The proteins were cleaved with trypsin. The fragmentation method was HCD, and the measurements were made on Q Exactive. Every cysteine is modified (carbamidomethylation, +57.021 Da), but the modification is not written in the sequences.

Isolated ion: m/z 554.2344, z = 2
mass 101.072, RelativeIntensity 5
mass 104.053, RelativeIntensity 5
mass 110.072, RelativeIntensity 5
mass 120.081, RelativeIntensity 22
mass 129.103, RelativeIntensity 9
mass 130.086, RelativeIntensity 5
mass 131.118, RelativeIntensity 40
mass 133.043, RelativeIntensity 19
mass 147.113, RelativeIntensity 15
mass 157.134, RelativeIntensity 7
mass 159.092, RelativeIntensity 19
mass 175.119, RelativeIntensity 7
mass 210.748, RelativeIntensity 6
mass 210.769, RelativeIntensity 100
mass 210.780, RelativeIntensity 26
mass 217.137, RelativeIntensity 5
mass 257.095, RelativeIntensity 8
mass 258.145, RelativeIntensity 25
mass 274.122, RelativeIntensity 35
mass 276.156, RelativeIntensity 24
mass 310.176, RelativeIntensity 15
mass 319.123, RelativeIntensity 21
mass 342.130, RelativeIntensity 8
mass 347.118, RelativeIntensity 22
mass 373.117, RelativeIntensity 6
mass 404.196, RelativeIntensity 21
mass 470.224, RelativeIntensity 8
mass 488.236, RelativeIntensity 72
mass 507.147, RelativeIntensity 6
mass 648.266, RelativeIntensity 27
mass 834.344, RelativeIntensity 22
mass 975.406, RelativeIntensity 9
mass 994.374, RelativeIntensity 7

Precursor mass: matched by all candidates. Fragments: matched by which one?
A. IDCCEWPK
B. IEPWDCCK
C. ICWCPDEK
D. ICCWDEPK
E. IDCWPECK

(C)
Matched b and y ions per candidate: 2 for A, 2 for B, 7 for C, 5 for D and 2 for E.

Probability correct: 99%
Annotation: y(1) 147.113, y(2) 276.156, y(4) 488.236, y(5) 648.266, y(6) 834.344, y(7) 994.374, b(2) 274.122, y(1)-H2O 129.103, y(1)-NH3 130.086, y(2)-H2O 258.145, y(4)-H2O 470.224, internal CW-CO 319.123, internal PDE 342.130, internal CW 347.118, internal CPD 373.117, internal CWC 507.147, C(cam) immonium 133.043, W immonium 159.092